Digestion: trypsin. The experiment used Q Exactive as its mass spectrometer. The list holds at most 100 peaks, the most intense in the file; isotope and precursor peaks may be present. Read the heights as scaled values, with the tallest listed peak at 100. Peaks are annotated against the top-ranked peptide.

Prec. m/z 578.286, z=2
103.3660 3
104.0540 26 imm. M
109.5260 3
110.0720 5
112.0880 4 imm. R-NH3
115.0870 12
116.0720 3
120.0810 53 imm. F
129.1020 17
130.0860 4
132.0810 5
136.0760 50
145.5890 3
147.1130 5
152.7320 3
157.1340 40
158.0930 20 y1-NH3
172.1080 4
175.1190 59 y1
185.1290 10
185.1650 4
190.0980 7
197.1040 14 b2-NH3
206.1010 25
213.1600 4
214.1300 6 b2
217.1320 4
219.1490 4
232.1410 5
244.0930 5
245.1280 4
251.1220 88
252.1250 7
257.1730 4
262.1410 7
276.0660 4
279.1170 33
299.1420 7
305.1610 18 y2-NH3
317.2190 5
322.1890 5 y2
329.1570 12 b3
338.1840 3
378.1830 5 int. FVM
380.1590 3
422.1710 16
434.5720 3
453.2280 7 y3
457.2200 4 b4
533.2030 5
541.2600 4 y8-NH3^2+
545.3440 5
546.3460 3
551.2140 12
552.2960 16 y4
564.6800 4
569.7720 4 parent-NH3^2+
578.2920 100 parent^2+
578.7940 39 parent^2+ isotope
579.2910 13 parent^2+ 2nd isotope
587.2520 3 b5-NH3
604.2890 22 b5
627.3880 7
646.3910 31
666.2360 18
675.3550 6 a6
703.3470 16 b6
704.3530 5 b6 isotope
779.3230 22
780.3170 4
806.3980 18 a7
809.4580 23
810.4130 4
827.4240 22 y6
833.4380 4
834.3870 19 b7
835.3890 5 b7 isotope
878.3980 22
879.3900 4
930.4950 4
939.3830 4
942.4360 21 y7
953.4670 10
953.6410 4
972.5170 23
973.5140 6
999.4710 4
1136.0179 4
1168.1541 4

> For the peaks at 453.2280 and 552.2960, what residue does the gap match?
The peaks are 99.0680 apart, matching valine (V) with residue mass 99.0684.

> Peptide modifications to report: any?
No, there is none to report.

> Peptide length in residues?
Peptide length = 9 residues.

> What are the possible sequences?
1. GRDQFVMFR (confidence 90%)